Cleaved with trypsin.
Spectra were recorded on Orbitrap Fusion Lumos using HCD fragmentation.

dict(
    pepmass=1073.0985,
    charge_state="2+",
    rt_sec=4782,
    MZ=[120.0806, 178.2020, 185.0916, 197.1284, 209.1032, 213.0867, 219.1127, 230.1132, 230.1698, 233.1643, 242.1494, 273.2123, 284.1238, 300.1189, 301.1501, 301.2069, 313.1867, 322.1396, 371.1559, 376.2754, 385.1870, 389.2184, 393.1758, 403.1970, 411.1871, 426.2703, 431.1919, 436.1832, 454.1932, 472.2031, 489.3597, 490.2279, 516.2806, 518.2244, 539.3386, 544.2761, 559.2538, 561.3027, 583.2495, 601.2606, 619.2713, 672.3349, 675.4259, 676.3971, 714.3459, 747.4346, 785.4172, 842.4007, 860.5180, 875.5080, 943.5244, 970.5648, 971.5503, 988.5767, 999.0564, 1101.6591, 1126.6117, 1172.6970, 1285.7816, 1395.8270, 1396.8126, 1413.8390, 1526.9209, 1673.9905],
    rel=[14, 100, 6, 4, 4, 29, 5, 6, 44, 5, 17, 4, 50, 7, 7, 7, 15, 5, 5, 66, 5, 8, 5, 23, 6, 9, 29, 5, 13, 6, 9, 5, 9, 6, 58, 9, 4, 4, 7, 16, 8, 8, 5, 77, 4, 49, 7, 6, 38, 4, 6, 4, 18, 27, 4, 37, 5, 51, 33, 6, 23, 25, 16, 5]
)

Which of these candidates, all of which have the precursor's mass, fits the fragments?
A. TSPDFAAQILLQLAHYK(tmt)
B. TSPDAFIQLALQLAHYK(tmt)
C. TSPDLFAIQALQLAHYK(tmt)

It's B: TSPDAFIQLALQLAHYK(tmt). Counting the matched b and y ions gives 9 for A, 14 for B and 9 for C.

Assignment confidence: almost certain, 99%
Labelled peaks: 676.3971 is y3; 376.2754 is y1; 539.3386 is y2; 1172.6970 is y8; 284.1238 is internal-PDA; 747.4346 is y4; 230.1698 is cleaved tag; 860.5180 is y5; 1101.6591 is y7; 1285.7816 is y9; 213.0867 is internal-PD; 431.1919 is internal-PDAF; 988.5767 is y6; 1413.8390 is y10; 1396.8126 is y10-NH3; 971.5503 is y6-NH3; 242.1494 is internal-IQ; 601.2606 is b6-H2O; 1526.9209 is y11; 313.1867 is internal-QLA; 120.0806 is F immonium; 454.1932 is b5-H2O; 544.2761 is internal-PDAFI; 426.2703 is internal-IQLA; 619.2713 is b6; 672.3349 is internal-PDAFIQ; 389.2184 is internal-FIQ; 300.1189 is internal-SPD; 185.0916 is internal-SP; 842.4007 is b8-H2O; 472.2031 is b5; 371.1559 is internal-SPDA; 1673.9905 is y12; 219.1127 is internal-AF; 714.3459 is b7-H2O; 209.1032 is internal-AH